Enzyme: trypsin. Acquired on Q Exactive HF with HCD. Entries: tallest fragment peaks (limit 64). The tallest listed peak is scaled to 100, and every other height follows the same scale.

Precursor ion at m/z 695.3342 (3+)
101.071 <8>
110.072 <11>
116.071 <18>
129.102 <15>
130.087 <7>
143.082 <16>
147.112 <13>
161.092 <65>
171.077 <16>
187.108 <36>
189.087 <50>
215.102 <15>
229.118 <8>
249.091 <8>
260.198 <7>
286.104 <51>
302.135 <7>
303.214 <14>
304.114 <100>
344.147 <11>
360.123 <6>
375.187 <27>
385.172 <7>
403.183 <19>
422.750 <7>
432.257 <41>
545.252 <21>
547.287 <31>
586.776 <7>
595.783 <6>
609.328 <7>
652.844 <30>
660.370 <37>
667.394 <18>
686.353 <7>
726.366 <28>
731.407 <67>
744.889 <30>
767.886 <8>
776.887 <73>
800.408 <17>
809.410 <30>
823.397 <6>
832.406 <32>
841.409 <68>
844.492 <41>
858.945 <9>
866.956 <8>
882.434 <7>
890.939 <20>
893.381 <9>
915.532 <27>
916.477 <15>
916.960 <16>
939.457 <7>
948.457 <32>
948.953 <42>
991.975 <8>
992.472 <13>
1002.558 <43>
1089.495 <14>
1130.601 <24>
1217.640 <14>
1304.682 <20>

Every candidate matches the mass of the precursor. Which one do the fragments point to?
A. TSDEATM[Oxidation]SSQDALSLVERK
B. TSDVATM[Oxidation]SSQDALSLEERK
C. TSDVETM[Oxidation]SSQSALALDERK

Candidate C. Ion types: b and y; matched: 8 for A, 10 for B and 23 for C.

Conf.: very strong
Peak labels: 304.11 b(3), 776.89 y(14)++, 841.41 y(15)++, 731.41 y(6), 161.09 a(2), 286.10 b(3)-H2O, 189.09 b(2), 1002.56 y(9), 948.95 y(17)++ isotope, 432.26 y(3), 844.49 y(7), 660.37 y(5), 187.11 internal DV-CO, 832.41 y(15)-H2O++, 948.46 y(17)++, 547.29 y(4), 809.41 y(15)-CH4SO++, 744.89 y(14)-CH4SO++, 652.84 y(12)++, 726.37 y(13)++, 375.19 a(4), 915.53 y(8), 890.94 y(16)++, 1304.68 y(12), 403.18 b(4), 171.08 b(2)-H2O, 215.10 internal DV, 129.10 y(1)-H2O, 303.21 y(2), 1217.64 y(11), 147.11 y(1), 992.47 y(18)++ isotope, 344.15 internal DVE, 858.95 y(16)-CH4SO++, 249.09 internal TM[Oxidation], 101.07 immonium Q, 767.89 y(14)-H2O++, 229.12 internal VE, 991.98 y(18)++, 609.33 y(11)++, 422.75 y(7)++, 882.43 y(16)-NH3++, 939.46 y(17)-H2O++, 302.14 internal SDV, 385.17 b(4)-H2O, 130.09 y(1)-NH3